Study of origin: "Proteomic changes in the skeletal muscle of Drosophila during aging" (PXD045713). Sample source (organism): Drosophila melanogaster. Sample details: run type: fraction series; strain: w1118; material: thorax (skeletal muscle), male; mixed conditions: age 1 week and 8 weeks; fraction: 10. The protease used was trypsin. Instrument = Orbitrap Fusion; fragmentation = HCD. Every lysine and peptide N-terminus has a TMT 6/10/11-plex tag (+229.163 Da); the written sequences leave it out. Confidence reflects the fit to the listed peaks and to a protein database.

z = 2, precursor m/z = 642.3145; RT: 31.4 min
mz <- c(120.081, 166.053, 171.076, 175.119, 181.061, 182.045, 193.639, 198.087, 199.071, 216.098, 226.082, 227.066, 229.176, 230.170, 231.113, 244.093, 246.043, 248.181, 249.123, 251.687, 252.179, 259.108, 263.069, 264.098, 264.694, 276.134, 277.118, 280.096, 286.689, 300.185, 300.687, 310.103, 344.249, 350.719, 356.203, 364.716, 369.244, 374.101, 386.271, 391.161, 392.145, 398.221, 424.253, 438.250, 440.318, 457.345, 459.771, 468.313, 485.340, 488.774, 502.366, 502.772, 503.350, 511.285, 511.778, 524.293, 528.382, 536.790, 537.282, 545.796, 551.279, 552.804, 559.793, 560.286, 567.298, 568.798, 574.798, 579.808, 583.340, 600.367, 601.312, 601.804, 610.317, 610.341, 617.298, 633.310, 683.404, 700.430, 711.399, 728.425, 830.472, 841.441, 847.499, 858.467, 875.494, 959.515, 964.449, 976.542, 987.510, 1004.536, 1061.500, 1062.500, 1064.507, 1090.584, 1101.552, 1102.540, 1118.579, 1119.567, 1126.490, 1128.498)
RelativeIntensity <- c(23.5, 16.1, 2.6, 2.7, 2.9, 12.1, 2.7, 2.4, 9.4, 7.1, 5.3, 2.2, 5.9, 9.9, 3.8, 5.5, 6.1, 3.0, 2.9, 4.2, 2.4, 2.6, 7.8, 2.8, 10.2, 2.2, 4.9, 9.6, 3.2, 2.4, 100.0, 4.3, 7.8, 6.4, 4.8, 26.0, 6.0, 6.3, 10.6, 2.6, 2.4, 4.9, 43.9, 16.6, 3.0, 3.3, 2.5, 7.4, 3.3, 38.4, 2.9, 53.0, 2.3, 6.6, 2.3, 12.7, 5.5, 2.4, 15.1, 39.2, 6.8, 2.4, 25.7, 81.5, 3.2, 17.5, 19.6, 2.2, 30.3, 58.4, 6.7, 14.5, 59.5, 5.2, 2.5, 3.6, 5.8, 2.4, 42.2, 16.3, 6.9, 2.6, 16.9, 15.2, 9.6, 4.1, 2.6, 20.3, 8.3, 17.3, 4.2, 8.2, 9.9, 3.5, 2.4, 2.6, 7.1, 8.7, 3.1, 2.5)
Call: RVDQFENM(+15.99) - 0.99
PTMs: oxidation on M8
Formula: C51[13C]4H87N14[15N]O18S
Theoretical neutral mass: 1282.6179 Da
Error: -2.7 ppm
Share of listed intensity explained: 46%
Cleavages seen: 7 of 7
Precursor neutral mass: 1282.614 Da
Order not fixed by the main ion series: none
Peaks accounted for:
m/z 610.32: precursor-CH4SO^2+
m/z 600.37: b3
m/z 502.77: b6^2+
m/z 711.40: b4-NH3
m/z 583.34: b3-NH3
m/z 364.72: b4^2+
m/z 559.79: b7^2+
m/z 120.08: imm. F
m/z 976.54: a6
m/z 1004.54: b6
m/z 847.50: a5
m/z 438.25: b5^2+
m/z 728.43: b4
m/z 166.05: y1
m/z 858.47: b5-NH3
m/z 386.27: b1
m/z 230.17: cleaved tag
m/z 280.10: y2
m/z 875.49: b5
m/z 987.51: b6-NH3
m/z 263.07: y2-NH3
m/z 468.31: b2-NH3
m/z 1118.58: b7
m/z 216.10: y2-CH4SO
m/z 551.28: b7-NH3^2+
m/z 356.20: b4-NH3^2+
m/z 633.31: precursor-H2O^2+
m/z 1090.58: a7
m/z 457.35: a2
m/z 485.34: b2
m/z 391.16: internal DQF
m/z 700.43: a4
m/z 1101.55: b7-NH3